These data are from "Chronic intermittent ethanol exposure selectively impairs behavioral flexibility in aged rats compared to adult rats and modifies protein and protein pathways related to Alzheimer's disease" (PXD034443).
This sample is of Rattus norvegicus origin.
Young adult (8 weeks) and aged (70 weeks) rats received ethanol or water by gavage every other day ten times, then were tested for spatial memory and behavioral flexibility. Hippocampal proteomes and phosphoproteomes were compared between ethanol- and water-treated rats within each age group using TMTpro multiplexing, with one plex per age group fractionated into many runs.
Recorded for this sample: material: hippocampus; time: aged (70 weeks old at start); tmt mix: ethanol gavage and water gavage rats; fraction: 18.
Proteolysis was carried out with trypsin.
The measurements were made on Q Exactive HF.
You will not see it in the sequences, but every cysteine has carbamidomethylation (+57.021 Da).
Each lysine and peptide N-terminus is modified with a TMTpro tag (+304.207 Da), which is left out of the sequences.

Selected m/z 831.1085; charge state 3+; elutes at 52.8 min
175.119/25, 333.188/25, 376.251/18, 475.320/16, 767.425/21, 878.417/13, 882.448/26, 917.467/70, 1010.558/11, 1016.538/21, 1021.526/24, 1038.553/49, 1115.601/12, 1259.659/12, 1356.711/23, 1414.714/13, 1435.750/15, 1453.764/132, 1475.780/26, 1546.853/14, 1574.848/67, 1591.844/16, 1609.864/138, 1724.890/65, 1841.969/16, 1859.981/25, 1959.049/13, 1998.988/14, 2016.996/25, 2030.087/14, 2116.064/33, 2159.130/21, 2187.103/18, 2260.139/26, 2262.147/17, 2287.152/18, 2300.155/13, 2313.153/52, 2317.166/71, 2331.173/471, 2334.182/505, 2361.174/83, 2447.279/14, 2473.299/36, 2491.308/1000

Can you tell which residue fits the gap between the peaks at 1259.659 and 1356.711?
They sit 97.052 apart, and that matches proline (P) (residue mass 97.053).

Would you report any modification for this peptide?
No, none.

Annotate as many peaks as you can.
y1 +R at 175.119; y3 +AS at 333.188; y9 at 917.467; y10 +V at 1016.538; y11 +V at 1115.601; y13 +GS at 1259.659; y14 +P at 1356.711; y15 +P at 1453.764; y16 +R at 1609.864; y17 +D at 1724.890; y19 +YE at 2016.996; y20 +V at 2116.064; b1 +A at 376.251; b2 +V at 475.320; b4 +YE at 767.425; b5 +D at 882.448; b6 +R at 1038.553; b11 at 1475.780; b12 +V at 1574.848; b15 +PTS at 1859.981; b16 +V at 1959.049; b17 +A at 2030.087; b18 +E at 2159.130; y15-H2O at 1435.750; y16-H2O at 1591.844; y19-H2O at 1998.988; b6-NH3 at 1021.526; b15-H2O at 1841.969; b20-NH3 at 2300.155; a6 at 1010.558; a12 at 1546.853; p at 2491.308

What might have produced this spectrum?
AVYEDRPPGSVVPTSVAEASR
Probability correct: 99%

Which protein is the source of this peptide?
WD repeat domain 13 (Wdr13, G3V6Q3), residues 126 to 146.

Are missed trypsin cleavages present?
Missed cleavages: none.

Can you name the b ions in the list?
b1, b2, b4, b5, b6, b11, b12, b15, b16, b17 and b18.

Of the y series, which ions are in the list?
y1, y3, y9, y10, y11, y13, y14, y15, y16, y17, y19 and y20.